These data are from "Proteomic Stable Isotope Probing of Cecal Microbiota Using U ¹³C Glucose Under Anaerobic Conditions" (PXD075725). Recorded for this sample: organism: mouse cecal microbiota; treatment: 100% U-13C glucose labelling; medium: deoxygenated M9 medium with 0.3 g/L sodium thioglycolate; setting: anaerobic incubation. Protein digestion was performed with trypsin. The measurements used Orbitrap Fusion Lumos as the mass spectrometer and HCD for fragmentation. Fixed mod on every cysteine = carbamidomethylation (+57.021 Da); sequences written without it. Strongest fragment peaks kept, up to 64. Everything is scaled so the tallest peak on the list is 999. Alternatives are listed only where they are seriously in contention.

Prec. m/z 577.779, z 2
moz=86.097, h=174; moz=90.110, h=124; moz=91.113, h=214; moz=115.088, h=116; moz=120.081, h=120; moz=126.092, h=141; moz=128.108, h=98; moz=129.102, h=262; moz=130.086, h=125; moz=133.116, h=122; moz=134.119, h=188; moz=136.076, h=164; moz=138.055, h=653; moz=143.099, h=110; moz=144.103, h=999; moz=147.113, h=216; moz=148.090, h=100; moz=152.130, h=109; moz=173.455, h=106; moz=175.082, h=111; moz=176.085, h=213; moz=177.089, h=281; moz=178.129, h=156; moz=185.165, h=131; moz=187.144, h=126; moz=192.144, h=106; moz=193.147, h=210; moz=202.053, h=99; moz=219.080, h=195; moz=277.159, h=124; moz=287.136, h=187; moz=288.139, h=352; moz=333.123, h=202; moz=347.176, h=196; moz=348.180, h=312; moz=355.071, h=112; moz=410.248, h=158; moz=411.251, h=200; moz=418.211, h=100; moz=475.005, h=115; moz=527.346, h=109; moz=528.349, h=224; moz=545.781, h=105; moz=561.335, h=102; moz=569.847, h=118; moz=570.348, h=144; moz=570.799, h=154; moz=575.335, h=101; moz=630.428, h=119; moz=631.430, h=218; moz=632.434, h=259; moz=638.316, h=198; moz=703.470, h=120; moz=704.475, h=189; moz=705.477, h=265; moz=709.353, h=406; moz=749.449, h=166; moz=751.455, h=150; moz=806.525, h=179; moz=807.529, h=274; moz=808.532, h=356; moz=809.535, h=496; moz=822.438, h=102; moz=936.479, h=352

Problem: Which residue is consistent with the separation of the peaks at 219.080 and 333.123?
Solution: For a gap of 114.043, the match is asparagine (N), with residue mass 114.043.

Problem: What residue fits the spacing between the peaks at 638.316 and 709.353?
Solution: The two peaks differ by 71.037; this matches alanine (A), residue mass 71.037.

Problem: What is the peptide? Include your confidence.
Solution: AM(ox)NLAAEQYK (prob. 99%)

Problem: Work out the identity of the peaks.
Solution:
imm(L/I)	86.097
y1-H2O	129.102
y1-NH3	130.086
imm(Y)	136.076
y1	147.113
b2	219.080
b3	333.123
parent-CH4SO^2	545.781
y5	638.316
y6	709.353
y7	822.438
y8	936.479

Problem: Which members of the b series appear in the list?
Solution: b2 and b3.

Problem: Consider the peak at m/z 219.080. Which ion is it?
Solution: What appears at m/z 219.080 is b2, namely the first 2 residues (AM), charge 1+.